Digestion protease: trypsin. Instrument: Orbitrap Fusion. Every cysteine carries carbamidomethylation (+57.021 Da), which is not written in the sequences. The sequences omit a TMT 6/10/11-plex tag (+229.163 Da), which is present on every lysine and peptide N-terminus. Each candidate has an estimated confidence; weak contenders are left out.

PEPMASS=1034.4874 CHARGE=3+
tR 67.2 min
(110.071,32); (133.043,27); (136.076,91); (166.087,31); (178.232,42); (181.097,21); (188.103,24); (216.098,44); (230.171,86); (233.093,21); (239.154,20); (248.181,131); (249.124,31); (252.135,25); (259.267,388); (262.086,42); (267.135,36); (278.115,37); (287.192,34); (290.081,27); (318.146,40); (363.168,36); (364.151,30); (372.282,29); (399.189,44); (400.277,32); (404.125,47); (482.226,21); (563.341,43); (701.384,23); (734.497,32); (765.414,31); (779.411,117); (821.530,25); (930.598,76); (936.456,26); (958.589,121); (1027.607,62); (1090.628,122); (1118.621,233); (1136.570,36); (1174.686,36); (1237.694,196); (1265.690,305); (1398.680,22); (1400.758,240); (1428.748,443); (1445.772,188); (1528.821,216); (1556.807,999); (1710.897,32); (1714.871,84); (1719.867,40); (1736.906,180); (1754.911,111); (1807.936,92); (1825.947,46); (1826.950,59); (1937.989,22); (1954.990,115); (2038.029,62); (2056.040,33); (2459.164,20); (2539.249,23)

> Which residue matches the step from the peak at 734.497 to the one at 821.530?
Gap: 87.033 | Match: serine (S) | Residue mass: 87.032

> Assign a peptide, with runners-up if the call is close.
1) FKSHCFYQPTAETCENVYNTF (99%)

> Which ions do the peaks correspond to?
1556.807 [b8], 1428.748 [b7], 1265.690 [b6], 1400.758 [a7], 1118.621 [b5], 1528.821 [a8], 1237.694 [a6], 1736.906 [b10-H2O], 1090.628 [a5], 958.589 [b4], 1954.990 [b12], 1754.911 [b10], 1807.936 [b11-H2O], 136.076 [imm Y], 230.171 [whole tag], 930.598 [a4], 2038.029 [b13-H2O], 1826.950 [b11 isotope], 404.125 [internal-CEN], 1825.947 [b11], 399.189 [internal-PTAE], 216.098 [internal-NT], 262.086 [internal-TC], 278.115 [internal-YN], 267.135 [y2], 363.168 [y3-H2O], 2056.040 [b13], 110.071 [imm H], 734.497 [b2], 166.087 [y1], 249.124 [y2-H2O], 364.151 [y3-NH3], 133.043 [imm C(cam)], 290.081 [internal-CE], 821.530 [b3], 188.103 [internal-NT-CO], 2459.164 [b16]

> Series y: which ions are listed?
y1 and y2.

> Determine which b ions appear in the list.
b2, b3, b4, b5, b6, b7, b8, b10, b11, b12, b13 and b16.

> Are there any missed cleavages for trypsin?
1 in total, after K2.